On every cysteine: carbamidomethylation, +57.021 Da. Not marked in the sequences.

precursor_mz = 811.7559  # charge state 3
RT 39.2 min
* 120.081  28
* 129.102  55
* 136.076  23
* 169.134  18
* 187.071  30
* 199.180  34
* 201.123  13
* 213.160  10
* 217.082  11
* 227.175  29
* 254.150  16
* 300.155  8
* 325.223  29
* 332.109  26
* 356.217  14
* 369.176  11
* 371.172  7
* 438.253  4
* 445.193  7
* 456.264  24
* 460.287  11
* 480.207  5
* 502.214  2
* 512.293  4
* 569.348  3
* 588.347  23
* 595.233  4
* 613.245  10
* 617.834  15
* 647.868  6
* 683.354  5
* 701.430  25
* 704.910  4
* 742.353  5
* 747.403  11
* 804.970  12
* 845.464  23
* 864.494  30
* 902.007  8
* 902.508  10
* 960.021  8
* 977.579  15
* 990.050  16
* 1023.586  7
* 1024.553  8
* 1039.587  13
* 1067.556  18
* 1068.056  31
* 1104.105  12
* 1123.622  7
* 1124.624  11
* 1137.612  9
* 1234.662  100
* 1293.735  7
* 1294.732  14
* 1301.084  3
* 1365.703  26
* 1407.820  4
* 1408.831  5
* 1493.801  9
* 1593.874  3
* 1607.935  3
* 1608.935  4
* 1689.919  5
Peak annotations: y4 460.287, y5 +Q 588.347, y6 +L 701.430, y7 +Y 864.494, y8 +L 977.579, y9 +C 1137.612, y10 +P 1234.662, y10++ 617.834, y11 +M 1365.703, y11++ 683.354, y12 +K 1493.801, y12++ 747.403, y14 +PV 1689.919, y14++ 845.464, y15++ +L 902.007, y18++ +SED 1067.556, b2 +EG 187.071, b3 +I 300.155, b4-H2O 369.176, b6-H2O 613.245, int IS 201.123, int SE 217.082, int PVK 325.223, int SED 332.109, int PCL 371.172, int ISED 445.193, int PVKM 456.264, int MPCL 502.214, imm(Y) 136.076, y15++ 13C 902.508, y18++ 13C 1068.056
Plausible peptides:
1. EGISEDLPVKMPCLYLQTLAR (prob. 99%)
Monoisotopic mass: 2432.2444 Da | Explained intensity: 61% | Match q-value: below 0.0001 | Protein: E3 ubiquitin-protein ligase MYCBP2 (MYCBP2, O75592) | Location: 3380-3400 | Taxon: Homo sapiens | Precursor neutral mass: 2432.246 Da

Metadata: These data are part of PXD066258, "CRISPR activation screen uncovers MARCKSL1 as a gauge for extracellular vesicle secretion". Taxon: Homo sapiens. Protein cleavage by trypsin. For these spectra the fragmentation method was HCD.